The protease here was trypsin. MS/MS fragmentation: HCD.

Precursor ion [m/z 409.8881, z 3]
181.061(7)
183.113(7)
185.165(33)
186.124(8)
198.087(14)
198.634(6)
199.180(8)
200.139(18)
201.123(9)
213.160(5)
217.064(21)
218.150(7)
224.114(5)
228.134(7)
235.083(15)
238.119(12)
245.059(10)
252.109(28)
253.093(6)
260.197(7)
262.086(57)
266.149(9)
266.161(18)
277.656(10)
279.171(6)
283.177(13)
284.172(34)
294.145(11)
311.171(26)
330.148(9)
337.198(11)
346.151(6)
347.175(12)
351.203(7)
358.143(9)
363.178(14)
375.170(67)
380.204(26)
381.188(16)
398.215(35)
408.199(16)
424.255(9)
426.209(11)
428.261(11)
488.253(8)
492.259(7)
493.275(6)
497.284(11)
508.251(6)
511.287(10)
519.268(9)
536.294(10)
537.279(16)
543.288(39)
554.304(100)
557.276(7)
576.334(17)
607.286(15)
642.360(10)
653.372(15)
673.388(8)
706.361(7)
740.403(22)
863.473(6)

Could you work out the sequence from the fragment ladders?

Converting the precursor at m/z 409.8881 (3+) to neutral mass gives 1226.642 Da.

We read the y series from the C-terminus, starting from water plus a proton (19.018):
y2 284.172: +265.154 = possibly H + K
y3 398.215: +114.043 = N
y4 497.284: +99.069 = V
y5 554.304: +57.020 = G
y6 653.372: +99.068 = V
y7 740.403: +87.031 = S
MH+ - last y ion: 487.25 = a stretch that the mass alone does not identify

b series | from N-terminus | start H+ (1.007):
b2 262.086: +261.079 = possibly M(+15.99) + N
b3 375.170: +113.084 = L/I
b4 488.253: +113.083 = L/I

These singly charged ions give only part of the sequence: <gap 261.079>LLSVGVN<gap 265.154>. Each L may be isoleucine.

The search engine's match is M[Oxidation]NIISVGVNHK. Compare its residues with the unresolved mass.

M[Oxidation]N accounts for the 261.079 gap (calc. 261.078).
HK accounts for the 265.154 gap (calc. 265.154).
The peptide's calculated mass is 1226.644 Da.

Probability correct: 0.99
Marked peaks:
183.11 internal-IS-H2O
198.09 b2-CH4SO
200.14 internal-NI-CO
201.12 internal-IS
224.11 internal-NH-CO
228.13 internal-NI
245.06 b2-NH3
252.11 internal-NH
262.09 b2
266.16 y2-H2O
277.66 y5^2
284.17 y2
311.17 b3-CH4SO
347.18 a3
358.14 b3-NH3
375.17 b3
380.20 y3-H2O
381.19 y3-NH3
398.22 y3
408.20 internal-GVNH
424.26 b4-CH4SO
488.25 b4
497.28 y4
511.29 b5-CH4SO
537.28 y5-NH3
554.30 y5
557.28 b5-H2O
653.37 y6
740.40 y7